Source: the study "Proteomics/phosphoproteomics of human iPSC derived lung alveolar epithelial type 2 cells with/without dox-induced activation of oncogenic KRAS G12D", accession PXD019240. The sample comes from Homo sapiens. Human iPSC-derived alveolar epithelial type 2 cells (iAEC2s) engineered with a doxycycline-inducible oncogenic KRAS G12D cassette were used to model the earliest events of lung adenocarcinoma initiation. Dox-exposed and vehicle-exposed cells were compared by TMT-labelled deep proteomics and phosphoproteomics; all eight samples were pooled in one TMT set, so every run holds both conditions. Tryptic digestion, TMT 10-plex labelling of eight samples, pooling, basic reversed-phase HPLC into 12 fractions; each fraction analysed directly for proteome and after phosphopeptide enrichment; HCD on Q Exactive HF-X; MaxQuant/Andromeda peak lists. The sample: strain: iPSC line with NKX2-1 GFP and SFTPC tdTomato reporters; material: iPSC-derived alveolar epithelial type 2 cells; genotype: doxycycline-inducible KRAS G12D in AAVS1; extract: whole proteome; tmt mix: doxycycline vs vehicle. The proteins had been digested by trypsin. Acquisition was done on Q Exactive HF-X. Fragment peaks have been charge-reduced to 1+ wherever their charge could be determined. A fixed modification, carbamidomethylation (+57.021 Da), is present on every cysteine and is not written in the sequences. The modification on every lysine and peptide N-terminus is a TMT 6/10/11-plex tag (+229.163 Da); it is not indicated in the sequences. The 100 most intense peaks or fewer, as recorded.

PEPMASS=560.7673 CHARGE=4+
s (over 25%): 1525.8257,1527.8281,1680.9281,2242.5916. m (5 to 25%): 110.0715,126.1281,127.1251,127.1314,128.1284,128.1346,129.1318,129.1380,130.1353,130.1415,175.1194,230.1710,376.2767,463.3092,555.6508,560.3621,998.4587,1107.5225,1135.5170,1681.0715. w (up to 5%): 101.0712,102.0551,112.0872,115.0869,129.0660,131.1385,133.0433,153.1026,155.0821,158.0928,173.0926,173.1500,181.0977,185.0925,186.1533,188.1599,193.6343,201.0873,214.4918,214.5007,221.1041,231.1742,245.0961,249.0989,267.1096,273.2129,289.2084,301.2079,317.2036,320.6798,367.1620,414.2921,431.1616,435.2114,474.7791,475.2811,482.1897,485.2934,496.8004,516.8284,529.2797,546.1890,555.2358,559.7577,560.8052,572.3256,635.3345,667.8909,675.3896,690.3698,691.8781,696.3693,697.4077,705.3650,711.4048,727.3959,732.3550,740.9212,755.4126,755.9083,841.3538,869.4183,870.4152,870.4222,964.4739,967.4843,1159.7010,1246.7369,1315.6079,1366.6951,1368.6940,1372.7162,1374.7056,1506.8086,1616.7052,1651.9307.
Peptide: SPASCHEHPM[Oxidation]ADDPSK
Confidence in the match: secure
PTMs: oxidation on M10
Theoretical neutral mass: 2239.0403 Da
Precursor error: -0.1 ppm
Explained intensity: 44%
Bond coverage: 10 of 15
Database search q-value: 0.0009
Protein: Oxysterol-binding protein-related protein 10 (OSBPL10, Q9BXB5)
Species: Homo sapiens
Observed mass: 2239.040 Da
Order taken from the database: P2-A3, P9-D12, D13-P14
Identified fragments:
376.28	y_1
463.31	y_2
675.39	y_4
317.20	b_1
485.29	b_3
572.33	b_4
732.36	b_5
869.42	b_6
435.21	b_6++
998.46	b_7
1135.52	b_8
1315.61	b_10-CH4SO
1616.71	b_13-CH4SO
289.21	a_1
1107.52	a_8
431.16	internal PM[Oxidation]AD
546.19	internal PM[Oxidation]ADD
102.06	imm E
110.07	imm H
133.04	imm C(cam)
230.17	cleaved tag
126.13	tag reporter
127.13	tag reporter
127.13	tag reporter
128.13	tag reporter
128.13	tag reporter
129.13	tag reporter
129.14	tag reporter
130.14	tag reporter
130.14	tag reporter
131.14	tag reporter
231.17	cleaved tag M+1